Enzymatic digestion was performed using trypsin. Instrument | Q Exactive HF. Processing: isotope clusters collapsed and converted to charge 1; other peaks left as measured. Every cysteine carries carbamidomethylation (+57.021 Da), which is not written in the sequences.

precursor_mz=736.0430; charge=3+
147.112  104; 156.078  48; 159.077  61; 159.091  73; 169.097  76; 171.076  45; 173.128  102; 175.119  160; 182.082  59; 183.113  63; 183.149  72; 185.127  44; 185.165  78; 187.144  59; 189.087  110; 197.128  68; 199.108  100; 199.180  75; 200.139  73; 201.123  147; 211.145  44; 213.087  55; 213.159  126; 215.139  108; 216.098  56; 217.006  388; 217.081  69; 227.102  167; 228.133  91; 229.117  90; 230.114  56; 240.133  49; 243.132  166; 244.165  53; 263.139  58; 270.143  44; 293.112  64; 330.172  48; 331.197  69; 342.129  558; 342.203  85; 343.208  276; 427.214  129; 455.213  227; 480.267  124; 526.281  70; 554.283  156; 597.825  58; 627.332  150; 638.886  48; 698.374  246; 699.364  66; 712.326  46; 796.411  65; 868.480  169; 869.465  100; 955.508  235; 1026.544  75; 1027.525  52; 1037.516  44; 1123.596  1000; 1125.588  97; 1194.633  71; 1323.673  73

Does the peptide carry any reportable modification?
None.

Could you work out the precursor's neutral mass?
Result 2205.107 Da; calc: (m/z − 1.00728) × 3.

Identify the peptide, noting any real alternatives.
{"DTPEDIVLEAPASGLAFHPAR": 0.99}

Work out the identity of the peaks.
  175.119 y1
  189.087 a2
  216.098 int. ASG
  217.081 b2
  240.133 int. APA
  342.129 int. PED
  342.203 int. VLE
  343.208 y3
  455.213 int. PEDI
  480.267 y4
  554.283 int. PEDIV
  597.825 y12++
  627.332 y5
  698.374 y6
  868.480 y8
  955.508 y9
  1026.544 y10
  1123.596 y11
  1194.633 y12
  1323.673 y13

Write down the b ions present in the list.
b2.

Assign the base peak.
Ion y11 is the peak at m/z 1123.596: the last 11 residues (PASGLAFHPAR), charge 1+.

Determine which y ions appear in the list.
y1, y3, y4, y5, y6, y8, y9, y10, y11, y12 and y13.

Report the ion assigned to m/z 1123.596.
That's y11 at m/z 1123.596, in other words the last 11 residues (PASGLAFHPAR), charge 1+.